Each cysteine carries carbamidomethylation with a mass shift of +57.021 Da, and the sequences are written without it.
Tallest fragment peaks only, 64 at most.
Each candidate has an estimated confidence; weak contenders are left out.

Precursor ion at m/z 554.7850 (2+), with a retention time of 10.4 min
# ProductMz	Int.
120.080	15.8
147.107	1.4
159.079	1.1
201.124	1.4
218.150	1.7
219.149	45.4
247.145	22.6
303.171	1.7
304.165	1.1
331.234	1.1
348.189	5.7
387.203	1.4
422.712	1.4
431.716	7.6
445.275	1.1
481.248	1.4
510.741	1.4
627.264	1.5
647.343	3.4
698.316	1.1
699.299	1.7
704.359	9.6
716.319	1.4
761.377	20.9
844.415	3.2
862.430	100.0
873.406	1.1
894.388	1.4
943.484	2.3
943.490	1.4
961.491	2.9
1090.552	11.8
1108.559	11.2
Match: FVTGGSDNLAK
Certainty: 0.99
Alternative assignments: n/a
PTMs: none | Precursor mass error: -0.5 ppm | Explained intensity: 91% | Measured neutral mass: 1107.555 Da
Annotation:
mz,ion
862.430,y9
219.149,a2
247.145,b2
761.377,y8
120.080,imm. F
1108.559,precursor
704.359,y7
431.716,y9++
348.189,b3
647.343,y6
844.415,y9-H2O
961.491,y10
943.484,y10-H2O
218.150,y2
481.248,y10++
201.124,y2-NH3
387.203,b4-H2O
422.712,y9-H2O++
331.234,y3
445.275,y4
873.406,b9-H2O

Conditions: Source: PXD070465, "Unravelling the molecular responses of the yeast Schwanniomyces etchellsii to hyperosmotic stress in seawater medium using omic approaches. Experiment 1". Recorded for this sample: organism: Schwanniomyces etchellsii; strain: CECT 11406; material: yeast cells. Protein cleavage by trypsin. MS used: TripleTOF 6600+.